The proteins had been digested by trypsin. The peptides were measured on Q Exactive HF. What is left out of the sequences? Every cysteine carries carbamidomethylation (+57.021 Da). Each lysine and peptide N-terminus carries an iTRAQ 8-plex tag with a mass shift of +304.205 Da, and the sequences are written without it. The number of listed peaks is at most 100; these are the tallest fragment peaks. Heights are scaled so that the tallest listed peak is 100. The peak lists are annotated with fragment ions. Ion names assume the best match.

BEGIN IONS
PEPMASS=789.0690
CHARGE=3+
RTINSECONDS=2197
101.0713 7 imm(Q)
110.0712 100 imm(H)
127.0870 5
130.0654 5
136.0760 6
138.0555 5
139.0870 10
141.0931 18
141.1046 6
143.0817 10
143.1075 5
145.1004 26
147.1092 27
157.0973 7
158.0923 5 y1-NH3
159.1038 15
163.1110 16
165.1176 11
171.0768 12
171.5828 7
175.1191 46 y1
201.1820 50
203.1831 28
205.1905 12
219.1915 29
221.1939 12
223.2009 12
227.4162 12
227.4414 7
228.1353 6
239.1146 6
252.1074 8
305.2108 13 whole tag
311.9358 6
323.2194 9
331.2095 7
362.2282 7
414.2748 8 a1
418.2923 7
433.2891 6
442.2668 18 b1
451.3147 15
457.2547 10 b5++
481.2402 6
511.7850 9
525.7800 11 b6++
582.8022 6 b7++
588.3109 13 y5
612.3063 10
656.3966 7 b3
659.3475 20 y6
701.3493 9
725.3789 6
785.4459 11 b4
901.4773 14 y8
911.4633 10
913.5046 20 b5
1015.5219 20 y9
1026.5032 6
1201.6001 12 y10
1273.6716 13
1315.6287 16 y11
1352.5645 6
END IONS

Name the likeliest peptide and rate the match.
HTLEQHNWNIEAAVQDR, confident

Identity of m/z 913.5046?
The identity of the m/z 913.5046 peak is b5: the first 5 residues (HTLEQ), charge 1+.

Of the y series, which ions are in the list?
y1, y5, y6, y8, y9, y10 and y11.

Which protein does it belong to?
FAS-associated factor 2 (FAF2, A0A452FNC1), residues 34 to 50.